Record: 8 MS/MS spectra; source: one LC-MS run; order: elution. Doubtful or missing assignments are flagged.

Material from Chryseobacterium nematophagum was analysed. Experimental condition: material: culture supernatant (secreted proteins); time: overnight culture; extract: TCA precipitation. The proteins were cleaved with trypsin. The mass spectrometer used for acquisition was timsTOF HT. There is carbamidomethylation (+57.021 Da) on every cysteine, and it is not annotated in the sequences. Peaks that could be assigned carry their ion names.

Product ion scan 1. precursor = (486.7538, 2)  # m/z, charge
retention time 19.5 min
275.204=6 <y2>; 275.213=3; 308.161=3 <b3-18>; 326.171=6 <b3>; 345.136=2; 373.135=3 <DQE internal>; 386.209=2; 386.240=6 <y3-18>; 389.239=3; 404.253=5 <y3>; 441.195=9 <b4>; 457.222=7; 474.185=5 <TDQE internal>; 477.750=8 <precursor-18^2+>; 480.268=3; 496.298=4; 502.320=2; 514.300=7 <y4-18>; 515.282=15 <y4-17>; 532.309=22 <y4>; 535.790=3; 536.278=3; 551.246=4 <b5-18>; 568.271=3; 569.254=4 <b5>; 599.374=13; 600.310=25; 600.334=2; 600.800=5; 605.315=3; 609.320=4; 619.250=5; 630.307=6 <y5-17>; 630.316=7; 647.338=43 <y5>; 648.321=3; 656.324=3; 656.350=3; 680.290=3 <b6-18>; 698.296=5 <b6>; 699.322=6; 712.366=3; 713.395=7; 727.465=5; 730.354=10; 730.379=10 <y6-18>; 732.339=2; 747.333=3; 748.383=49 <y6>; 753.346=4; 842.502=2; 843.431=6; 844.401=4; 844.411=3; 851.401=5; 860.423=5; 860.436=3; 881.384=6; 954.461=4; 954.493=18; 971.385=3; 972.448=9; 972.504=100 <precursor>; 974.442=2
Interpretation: [Gln->pyro-Glu]-QLTDQEKK (99%)
Modified residues: cyclisation to pyroglutamate on the N-terminus
Calculated mass: 971.4924 Da
Intensity explained: 59%
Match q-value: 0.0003
Observed mass: 971.493 Da

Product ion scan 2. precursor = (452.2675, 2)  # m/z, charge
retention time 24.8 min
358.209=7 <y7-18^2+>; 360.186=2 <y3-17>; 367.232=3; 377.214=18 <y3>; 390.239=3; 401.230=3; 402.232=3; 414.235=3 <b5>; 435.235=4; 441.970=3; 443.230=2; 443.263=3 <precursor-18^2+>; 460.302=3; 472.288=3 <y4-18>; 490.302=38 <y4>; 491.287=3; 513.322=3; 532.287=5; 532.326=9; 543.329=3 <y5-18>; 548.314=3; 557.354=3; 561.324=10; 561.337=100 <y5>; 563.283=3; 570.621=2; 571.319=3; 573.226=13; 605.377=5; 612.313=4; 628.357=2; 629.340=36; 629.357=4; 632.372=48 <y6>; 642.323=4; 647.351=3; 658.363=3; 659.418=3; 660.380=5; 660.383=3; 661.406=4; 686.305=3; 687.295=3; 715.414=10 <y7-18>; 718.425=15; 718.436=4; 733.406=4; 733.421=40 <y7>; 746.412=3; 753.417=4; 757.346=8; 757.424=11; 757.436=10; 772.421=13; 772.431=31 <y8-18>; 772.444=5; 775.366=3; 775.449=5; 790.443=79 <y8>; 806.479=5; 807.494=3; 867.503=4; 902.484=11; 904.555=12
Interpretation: LGTAAITTR (99%)
Modified residues: none
Calculated mass: 902.5185 Da
Intensity explained: 58%
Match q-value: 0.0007
Observed mass: 902.520 Da

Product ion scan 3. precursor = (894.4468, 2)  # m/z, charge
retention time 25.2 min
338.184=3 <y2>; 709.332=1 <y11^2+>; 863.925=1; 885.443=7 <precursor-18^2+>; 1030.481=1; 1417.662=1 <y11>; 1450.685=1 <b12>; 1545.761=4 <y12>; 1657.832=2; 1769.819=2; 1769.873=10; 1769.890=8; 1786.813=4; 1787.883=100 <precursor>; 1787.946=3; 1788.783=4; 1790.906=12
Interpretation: EIKKEETLNYSDYR (60%) / another sequence or form (40%)
Observed mass: 1786.879 Da

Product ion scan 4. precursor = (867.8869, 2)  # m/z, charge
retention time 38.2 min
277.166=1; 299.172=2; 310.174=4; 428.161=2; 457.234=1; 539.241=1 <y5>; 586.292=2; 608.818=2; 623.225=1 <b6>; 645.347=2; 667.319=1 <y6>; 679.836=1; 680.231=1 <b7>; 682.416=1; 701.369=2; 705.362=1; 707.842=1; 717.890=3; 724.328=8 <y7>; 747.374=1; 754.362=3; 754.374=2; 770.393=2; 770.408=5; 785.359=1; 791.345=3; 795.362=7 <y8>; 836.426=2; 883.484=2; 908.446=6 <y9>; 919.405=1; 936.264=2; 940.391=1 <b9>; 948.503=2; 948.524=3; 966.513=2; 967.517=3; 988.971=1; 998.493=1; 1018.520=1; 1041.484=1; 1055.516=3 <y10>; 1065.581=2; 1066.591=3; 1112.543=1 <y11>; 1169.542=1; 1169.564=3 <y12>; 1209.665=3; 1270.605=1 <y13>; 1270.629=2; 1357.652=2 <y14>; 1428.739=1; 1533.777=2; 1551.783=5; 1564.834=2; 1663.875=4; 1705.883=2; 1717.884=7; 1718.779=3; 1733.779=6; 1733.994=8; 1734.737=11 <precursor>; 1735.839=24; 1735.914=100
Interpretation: MDMSTGGFLAGQM[Oxidation]GSTK (90%)
Modified residues: oxidation on M13
Calculated mass: 1733.7423 Da
Intensity explained: 17%
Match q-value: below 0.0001
Observed mass: 1733.759 Da

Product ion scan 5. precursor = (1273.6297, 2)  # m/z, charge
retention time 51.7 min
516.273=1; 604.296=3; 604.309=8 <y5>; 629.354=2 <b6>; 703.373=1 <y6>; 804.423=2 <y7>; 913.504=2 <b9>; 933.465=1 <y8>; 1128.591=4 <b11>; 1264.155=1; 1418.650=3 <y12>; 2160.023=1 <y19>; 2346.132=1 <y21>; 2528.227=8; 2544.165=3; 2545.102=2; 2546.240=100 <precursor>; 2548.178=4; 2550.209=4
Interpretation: LSSVLEGNLTNPSDWETVSNVER (90%)
Modified residues: none
Calculated mass: 2545.2296 Da
Intensity explained: 83%
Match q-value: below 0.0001
Observed mass: 2545.245 Da

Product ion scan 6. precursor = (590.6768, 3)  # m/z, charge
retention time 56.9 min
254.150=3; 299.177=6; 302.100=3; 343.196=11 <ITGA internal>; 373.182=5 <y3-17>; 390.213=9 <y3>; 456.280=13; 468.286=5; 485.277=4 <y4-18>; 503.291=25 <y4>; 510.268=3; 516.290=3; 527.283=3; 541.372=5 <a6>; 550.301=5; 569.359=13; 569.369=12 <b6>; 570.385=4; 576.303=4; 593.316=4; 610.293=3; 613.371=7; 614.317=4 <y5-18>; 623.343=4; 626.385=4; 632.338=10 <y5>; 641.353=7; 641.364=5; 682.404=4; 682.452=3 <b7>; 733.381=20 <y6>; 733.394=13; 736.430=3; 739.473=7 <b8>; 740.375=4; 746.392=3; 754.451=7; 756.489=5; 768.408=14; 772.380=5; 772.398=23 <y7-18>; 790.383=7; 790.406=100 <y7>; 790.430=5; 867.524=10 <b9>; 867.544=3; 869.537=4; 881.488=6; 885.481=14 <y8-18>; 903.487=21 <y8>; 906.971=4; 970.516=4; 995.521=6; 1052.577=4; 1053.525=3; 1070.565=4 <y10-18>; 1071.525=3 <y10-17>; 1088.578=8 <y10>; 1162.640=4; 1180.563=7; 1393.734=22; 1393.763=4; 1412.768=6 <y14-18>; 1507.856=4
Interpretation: ILITGALGQIGTELTNR (99%)
Modified residues: none
Calculated mass: 1769.0047 Da
Intensity explained: 56%
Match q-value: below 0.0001
Observed mass: 1769.009 Da

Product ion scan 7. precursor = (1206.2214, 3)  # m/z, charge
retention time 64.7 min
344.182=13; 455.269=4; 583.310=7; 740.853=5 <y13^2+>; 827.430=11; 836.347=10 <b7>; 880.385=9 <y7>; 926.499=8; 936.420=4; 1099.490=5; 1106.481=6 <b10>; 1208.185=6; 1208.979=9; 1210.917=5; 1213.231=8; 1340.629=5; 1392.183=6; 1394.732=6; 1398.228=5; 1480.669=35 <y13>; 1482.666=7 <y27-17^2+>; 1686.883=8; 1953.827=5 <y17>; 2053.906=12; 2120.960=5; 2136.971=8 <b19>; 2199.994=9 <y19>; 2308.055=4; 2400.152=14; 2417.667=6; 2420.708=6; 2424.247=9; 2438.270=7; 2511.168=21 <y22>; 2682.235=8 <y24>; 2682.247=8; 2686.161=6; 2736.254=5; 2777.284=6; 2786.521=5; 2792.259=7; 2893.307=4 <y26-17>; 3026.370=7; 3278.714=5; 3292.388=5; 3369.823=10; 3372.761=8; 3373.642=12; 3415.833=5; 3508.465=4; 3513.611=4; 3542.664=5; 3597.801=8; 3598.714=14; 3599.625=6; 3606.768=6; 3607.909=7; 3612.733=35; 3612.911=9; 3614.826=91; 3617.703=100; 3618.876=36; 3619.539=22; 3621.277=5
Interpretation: DTYQQAEVGNPLTFVEESQPGDLAFFENEEGR (60%) / another sequence or form (40%)
Observed mass: 3615.642 Da

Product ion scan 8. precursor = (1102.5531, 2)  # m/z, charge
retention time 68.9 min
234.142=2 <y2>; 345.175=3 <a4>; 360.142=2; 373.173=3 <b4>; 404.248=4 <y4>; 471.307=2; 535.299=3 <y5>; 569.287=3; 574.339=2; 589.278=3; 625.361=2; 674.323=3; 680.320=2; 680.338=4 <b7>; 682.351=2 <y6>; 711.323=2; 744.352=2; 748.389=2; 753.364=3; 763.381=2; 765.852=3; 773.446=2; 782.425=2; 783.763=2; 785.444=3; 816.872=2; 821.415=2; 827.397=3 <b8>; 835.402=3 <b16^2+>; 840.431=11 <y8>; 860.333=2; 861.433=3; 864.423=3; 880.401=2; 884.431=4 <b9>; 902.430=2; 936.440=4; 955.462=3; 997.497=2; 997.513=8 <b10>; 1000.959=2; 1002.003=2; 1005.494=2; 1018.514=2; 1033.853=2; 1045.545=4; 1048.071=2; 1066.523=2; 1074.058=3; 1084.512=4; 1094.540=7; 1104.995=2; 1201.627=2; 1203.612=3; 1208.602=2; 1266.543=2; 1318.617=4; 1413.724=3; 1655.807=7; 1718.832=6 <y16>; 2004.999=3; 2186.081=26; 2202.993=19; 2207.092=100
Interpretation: DSGIIGHFGLGFYSAFMVASK (99%)
Modified residues: none
Calculated mass: 2203.0772 Da
Intensity explained: 16%
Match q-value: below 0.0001
Observed mass: 2203.092 Da